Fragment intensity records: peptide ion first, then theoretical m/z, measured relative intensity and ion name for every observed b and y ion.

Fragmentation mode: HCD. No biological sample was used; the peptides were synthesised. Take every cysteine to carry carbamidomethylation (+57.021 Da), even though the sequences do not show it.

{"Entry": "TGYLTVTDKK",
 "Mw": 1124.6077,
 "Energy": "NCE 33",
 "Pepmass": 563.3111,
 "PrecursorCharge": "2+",
 "mass": [147.113,159.076,275.208,322.140,390.235,402.745,435.224,484.277,490.258,491.282,512.787,536.271,590.351,635.340,691.398,804.483,851.415,967.546,1024.567],
 "relInt": [26,24,43,83,10,7,9,23,2,26,18,6,28,2,100,61,4,16,9],
 "ann": ["y1+","b2+","y2+","b3+","y3+","y7++","b4+","y8++","b9++","y4+","y9++","b5+","y5+","b6+","y6+","y7+","b8+","y8+","y9+"]}

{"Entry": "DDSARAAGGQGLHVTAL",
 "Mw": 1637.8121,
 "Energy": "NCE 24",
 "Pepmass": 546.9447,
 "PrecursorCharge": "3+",
 "mass": [132.102,203.139,231.061,318.093,344.156,401.178,419.743,448.253,465.207,540.314,550.260,616.269,618.789,625.852,661.370,668.324,687.306,704.886,710.420,718.847,744.327,754.366,762.400,801.349,952.521],
 "relInt": [56,17,16,3,2,3,3,2,3,7,6,3,19,3,8,18,6,35,7,45,3,100,3,4,5],
 "ann": ["y1+","y2+","b2+","b3+","b7++","b9++","y8++","y9++","b10++","y5+","b12++","b6+","b13++","y13++","y14++","b14++","b7+","y15++","y7+","b15++","b8+","b16++","y16++","b9+","y10+"]}

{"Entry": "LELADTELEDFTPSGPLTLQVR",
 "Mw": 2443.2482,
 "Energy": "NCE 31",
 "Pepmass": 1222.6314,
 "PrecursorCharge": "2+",
 "mass": [175.119,243.134,274.187,356.218,402.246,427.255,515.330,542.282,616.378,643.330,729.462,772.372,826.515,883.536,885.456,970.568,1014.499,1067.621,1129.526,1168.668,1276.594,1315.737,1377.642,1430.764,1559.806,1672.891,1801.933,1902.981],
 "relInt": [5,15,4,9,8,3,7,5,5,7,1,12,8,9,5,4,4,100,5,31,2,17,2,20,21,12,3,2],
 "ann": ["y1+","b2+","y2+","b3+","y3+","b4+","y4+","b5+","y5+","b6+","y6+","b7+","y7+","y8+","b8+","y9+","b9+","y10+","b10+","y11+","b11+","y12+","b12+","y13+","y14+","y15+","y16+","y17+"]}

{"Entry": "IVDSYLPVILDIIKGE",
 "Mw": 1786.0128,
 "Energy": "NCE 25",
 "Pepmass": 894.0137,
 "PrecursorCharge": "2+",
 "mass": [213.160,328.187,333.177,415.219,446.261,548.834,559.345,578.282,674.372,691.366,787.456,820.487,837.472,887.487,900.540,1000.571,1096.661,1209.745,1372.809,1459.841,1574.868],
 "relInt": [12,11,15,9,6,2,2,31,7,20,8,5,3,3,9,3,100,20,6,5,13],
 "ann": ["b2+","b3+","y3+","b4+","y4+","y10++","y5+","b5+","y6+","b6+","y7+","b15++","y15++","b8+","y8+","b9+","y10+","y11+","y12+","y13+","y14+"]}

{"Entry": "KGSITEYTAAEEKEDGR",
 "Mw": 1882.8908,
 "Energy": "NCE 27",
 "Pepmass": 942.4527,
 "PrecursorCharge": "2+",
 "mass": [232.140,347.167,386.240,487.287,604.305,616.330,733.348,779.393,806.378,849.894,862.390,878.405,880.441,951.478,1004.464,1022.515,1105.512,1151.558,1268.575,1280.600,1397.618,1498.666,1537.738,1652.765],
 "relInt": [100,17,22,12,22,25,20,24,11,11,24,41,10,17,32,10,54,14,52,10,16,40,9,36],
 "ann": ["y2+","y3+","b4+","b5+","y5+","b6+","y6+","b7+","y14++","y15++","y7+","y16++","b8+","b9+","y9+","b10+","y10+","b11+","y11+","b12+","y12+","y13+","b14+","b15+"]}

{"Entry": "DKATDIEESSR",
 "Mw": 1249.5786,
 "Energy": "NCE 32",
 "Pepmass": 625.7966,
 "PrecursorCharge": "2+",
 "mass": [175.119,244.129,315.166,416.214,568.283,607.268,720.352,835.379,936.427,1007.464],
 "relInt": [10,27,27,15,16,30,33,41,100,100],
 "ann": ["y1+","b2+","b3+","b4+","y10++","y5+","y6+","y7+","y8+","y9+"]}